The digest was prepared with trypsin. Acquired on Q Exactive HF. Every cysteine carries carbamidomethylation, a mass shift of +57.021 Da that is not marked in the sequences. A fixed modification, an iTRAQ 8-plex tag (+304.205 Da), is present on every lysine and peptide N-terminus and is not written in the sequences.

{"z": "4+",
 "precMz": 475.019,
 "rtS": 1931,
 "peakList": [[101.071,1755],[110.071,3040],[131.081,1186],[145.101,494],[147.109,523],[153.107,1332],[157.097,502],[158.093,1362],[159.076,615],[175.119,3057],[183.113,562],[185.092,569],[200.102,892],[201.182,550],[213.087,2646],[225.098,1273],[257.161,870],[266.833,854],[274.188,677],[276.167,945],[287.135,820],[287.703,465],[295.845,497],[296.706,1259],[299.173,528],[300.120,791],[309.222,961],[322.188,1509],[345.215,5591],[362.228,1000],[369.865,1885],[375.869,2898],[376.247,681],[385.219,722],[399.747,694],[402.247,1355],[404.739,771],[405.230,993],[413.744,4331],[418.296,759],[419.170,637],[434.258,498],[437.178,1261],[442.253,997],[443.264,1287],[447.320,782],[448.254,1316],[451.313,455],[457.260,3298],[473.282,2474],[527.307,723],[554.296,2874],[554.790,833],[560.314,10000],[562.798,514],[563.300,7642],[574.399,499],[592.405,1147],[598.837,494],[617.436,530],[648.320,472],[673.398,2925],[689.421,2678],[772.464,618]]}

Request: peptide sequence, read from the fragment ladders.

Precursor m/z 475.019, charge 4+, neutral mass 1896.047 Da.

y-ion ladder, read starting at the C-terminus, from H2O plus a proton (19.018):
y1 175.119: +156.101 = R
y2 274.188: +99.069 = V
y3 402.247: +128.059 = Q
y4 473.282: +71.035 = A
y5 560.314: +87.032 = S
y6 673.398: +113.084 = L/I
y7 772.464: +99.066 = V
The whole peptide (MH+) lies 1124.59 above the last y ion, matching a gap (residues unknown)

The b ladder begins at 1.007 (a proton) and is read from the N-terminus:
b1 418.296: +417.289 = L/I with the terminal +304.21
b2 574.399: +156.103 = R
b3 689.421: +115.022 = D

Across the two ladders, b 689.421 to the complement of y 772.464: 436.18 = a gap (residues unknown)

These singly charged ions give only part of the sequence: LRD<gap 436.18>VLSAQVR. Any L could be I.

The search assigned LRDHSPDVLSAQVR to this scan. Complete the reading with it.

HSPD accounts for the 436.18 gap (calc. 436.171).
The peptide's calculated mass is 1896.048 Da.

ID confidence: 0.99
Peaks accounted for:
101.071  immonium Q
110.071  immonium H
131.081  internal SA-CO
157.097  internal SP-CO
158.093  y1-NH3
159.076  internal SA
175.119  y1
185.092  internal SP
200.102  internal AQ
213.087  internal PD
225.098  internal HS
257.161  y2-NH3
274.188  y2
276.167  b4+++
287.135  internal SAQ
287.703  b2++
299.173  internal AQV
300.120  internal SPD
345.215  b3++
375.869  b7+++
385.219  y3-NH3
402.247  y3
404.739  b4-H2O++
405.230  b4-NH3++
413.744  b4++
418.296  b1
437.178  internal DHSP
448.254  b5-H2O++
457.260  b5++
473.282  y4
554.296  b7-H2O++
554.790  b7-NH3++
560.314  y5
563.300  b7++
574.399  b2
673.398  y6
689.421  b3
772.464  y7